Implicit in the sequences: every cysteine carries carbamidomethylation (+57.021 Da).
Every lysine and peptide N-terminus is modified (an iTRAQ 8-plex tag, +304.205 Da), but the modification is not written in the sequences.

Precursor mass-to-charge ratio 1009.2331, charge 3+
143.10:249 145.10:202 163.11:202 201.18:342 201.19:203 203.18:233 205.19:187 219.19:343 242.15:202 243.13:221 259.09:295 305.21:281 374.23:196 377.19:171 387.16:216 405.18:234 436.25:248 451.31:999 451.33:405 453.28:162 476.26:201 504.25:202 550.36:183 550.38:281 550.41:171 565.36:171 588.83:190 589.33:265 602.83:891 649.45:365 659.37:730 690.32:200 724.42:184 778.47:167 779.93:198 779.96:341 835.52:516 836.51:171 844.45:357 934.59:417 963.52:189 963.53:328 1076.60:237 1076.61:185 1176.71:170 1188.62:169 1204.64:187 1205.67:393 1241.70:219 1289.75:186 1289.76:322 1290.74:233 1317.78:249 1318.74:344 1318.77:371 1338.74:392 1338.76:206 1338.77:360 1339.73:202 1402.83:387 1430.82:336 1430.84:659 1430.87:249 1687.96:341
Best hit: MLREELQLLQEPGSYVGEVVK
Estimated probability: 0.99
Molecular formula: C121[13C]14H225N33[15N]2O40S; Matched intensity: 41%; Backbone bonds with an ion: 14 of 20; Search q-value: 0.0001; Measured neutral mass: 3024.677 Da
Interpreted peaks: 405.18 int(PGSY), 436.25 b1, 451.31 y1, 550.38 y2, 602.83 b7 2+, 649.45 y3, 659.37 b8 2+, 779.96 b10 2+, 835.52 y5, 934.59 y6, 963.52 b5, 1076.60 b6, 1241.70 y9, 1289.75 a8, 1317.78 b8, 1318.77 b8 13C, 1338.76 y10, 1430.84 b9, 1687.96 b11

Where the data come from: Source organism: Arachis hypogaea. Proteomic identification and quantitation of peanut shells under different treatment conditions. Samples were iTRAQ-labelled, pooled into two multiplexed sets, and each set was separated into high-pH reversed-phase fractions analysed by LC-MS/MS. Sample conditions: run type: fraction series; material: shell; extract: high-pH reversed-phase peptide fraction; itraq channels: mixed treatment conditions. The digestion used trypsin. Measured on TripleTOF 5600.